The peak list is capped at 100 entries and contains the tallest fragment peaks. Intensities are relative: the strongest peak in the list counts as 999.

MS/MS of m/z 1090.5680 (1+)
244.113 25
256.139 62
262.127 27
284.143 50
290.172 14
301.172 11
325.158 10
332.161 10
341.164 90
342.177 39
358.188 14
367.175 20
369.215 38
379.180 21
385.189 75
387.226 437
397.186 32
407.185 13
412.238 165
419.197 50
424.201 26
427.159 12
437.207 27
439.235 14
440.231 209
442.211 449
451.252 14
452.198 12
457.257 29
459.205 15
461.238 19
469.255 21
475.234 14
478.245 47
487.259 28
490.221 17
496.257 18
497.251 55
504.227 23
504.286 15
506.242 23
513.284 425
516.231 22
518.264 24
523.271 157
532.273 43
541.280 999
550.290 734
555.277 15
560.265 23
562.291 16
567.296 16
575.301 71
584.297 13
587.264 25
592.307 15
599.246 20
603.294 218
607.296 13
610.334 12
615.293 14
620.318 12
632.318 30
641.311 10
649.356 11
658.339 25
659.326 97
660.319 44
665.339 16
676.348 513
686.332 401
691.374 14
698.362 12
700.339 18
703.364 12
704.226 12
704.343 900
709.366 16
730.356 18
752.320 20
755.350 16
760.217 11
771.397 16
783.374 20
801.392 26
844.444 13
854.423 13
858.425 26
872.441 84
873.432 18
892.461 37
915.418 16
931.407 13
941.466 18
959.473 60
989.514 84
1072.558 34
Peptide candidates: {"TPWGVYPASL": "99%"}
PTMs: none; Theoretical neutral mass: 1089.5495 Da; Mass error: +10.3 ppm; Explained intensity: 79%; Bonds covered: 9 of 9; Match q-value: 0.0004; Taxon: Homo sapiens
Interpreted peaks: 244.113 (int WG), 284.143 (int PW), 290.172 (y3), 332.161 (int YPA), 341.164 (int PWG), 369.215 (y4-H2O), 385.189 (b3), 387.226 (y4), 419.197 (int YPAS), 440.231 (int PWGV), 442.211 (b4), 506.242 (int WGVY), 513.284 (a5), 523.271 (b5-H2O), 541.280 (b5), 550.290 (y5), 603.294 (int PWGVY), 649.356 (y6), 676.348 (a6), 686.332 (b6-H2O), 700.339 (int PWGVYP), 704.343 (b6), 801.392 (b7), 844.444 (a8), 854.423 (b8-H2O), 872.441 (b8), 873.432 (b8 M+1), 892.461 (y8), 959.473 (b9), 989.514 (y9), 1072.558 (prec-H2O)

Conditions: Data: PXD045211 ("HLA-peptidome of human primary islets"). organism=Homo sapiens. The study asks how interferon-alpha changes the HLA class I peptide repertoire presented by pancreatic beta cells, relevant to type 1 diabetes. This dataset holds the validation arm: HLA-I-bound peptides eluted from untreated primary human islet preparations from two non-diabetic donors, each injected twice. Sample details: material: pancreatic islets; clinical group: non-diabetic donor; treatment: none (untreated); extract: HLA class I-bound peptides (W6/32 immunoprecipitation). Note that the peptides were measured with no protease digestion. Data acquired on timsTOF SCP.